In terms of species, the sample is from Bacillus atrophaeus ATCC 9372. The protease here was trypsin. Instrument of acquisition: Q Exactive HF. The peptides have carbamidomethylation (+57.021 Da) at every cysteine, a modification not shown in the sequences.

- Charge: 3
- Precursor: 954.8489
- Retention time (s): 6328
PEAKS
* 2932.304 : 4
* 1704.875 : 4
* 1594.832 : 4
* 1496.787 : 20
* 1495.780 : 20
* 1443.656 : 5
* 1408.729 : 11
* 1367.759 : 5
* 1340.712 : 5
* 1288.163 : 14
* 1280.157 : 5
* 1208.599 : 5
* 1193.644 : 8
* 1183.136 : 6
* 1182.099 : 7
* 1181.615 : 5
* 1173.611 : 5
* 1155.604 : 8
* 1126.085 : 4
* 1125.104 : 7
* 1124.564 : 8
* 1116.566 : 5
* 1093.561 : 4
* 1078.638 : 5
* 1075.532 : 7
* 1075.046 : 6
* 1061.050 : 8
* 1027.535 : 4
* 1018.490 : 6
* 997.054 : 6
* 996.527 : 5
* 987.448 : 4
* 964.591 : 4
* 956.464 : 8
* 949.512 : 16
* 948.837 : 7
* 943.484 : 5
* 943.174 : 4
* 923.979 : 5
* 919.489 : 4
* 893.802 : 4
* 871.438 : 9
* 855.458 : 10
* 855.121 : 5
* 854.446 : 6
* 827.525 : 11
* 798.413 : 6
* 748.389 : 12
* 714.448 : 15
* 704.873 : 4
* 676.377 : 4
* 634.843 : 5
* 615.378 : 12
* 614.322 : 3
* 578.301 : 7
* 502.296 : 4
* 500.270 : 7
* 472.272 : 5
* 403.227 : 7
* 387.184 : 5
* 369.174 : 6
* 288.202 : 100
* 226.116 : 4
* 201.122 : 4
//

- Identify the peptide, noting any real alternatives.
  LADSLNKEGVQLVSGGTDNHLVLVDLR, very high

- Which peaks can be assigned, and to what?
  201.122: int SL; 288.202: y2; 369.174: b4-18; 387.184: b4; 403.227: y3; 472.272: a5; 500.270: b5; 502.296: y4; 578.301: b11^2; 614.322: b6; 615.378: y5; 634.843: b12^2; 676.377: y12^2; 704.873: y13^2; 714.448: y6; 748.389: y14^2; 827.525: y7; 855.121: y24^3; 855.458: y24^3+i; 871.438: b8; 948.837: precursor-18^3; 964.591: y8; 996.527: y19^2; 1018.490: b20^2; 1027.535: b10; 1061.050: y20^2; 1075.046: b21^2; 1078.638: y9; 1124.564: b22^2; 1125.104: y21^2; 1155.604: b11; 1173.611: y22-17^2; 1193.644: y10; 1288.163: b25^2; 1367.759: b13; 1408.729: y13; 1495.780: y14; 1496.787: y14+i; 1594.832: y15